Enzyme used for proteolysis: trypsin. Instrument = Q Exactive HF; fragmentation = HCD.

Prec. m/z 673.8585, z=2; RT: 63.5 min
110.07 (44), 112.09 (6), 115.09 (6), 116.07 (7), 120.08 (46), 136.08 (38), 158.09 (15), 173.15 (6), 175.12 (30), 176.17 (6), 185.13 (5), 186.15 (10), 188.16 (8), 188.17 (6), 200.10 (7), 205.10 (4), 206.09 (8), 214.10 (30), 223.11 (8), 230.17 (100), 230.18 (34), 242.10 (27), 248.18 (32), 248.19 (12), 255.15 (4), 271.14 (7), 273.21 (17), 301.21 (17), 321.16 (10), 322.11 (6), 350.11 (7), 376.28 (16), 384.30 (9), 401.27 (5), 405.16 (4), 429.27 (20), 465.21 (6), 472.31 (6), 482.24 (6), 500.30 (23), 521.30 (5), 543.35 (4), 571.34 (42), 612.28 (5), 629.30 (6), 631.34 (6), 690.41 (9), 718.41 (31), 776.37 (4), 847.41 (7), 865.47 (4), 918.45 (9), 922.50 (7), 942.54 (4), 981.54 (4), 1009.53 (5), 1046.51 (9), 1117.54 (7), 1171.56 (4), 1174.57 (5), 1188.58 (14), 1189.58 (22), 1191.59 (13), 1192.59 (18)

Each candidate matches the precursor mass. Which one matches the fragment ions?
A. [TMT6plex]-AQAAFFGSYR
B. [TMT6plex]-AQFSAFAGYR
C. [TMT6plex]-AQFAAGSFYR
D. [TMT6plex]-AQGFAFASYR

A ([TMT6plex]-AQAAFFGSYR).

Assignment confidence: 0.99
Peak annotations: Imm-R-NH3 at 112.09, Imm-F at 120.08, Imm-Y at 136.08, y(1)-NH3 at 158.09, y(1) at 175.12, int QA at 200.10, int FG at 205.10, tag ion at 230.17, int QAA at 271.14, a(1) at 273.21, b(1) at 301.21, y(2)-NH3 at 321.16, a(2) at 401.27, b(2) at 429.27, y(4)-NH3 at 465.21, a(3) at 472.31, y(4) at 482.24, b(3) at 500.30, a(4) at 543.35, b(4) at 571.34, y(5)-NH3 at 612.28, y(5) at 629.30, a(5) at 690.41, b(5) at 718.41, y(6) at 776.37, y(7) at 847.41, b(6) at 865.47, y(8) at 918.45, b(7) at 922.50, a(8) at 981.54, b(8) at 1009.53, y(9) at 1046.51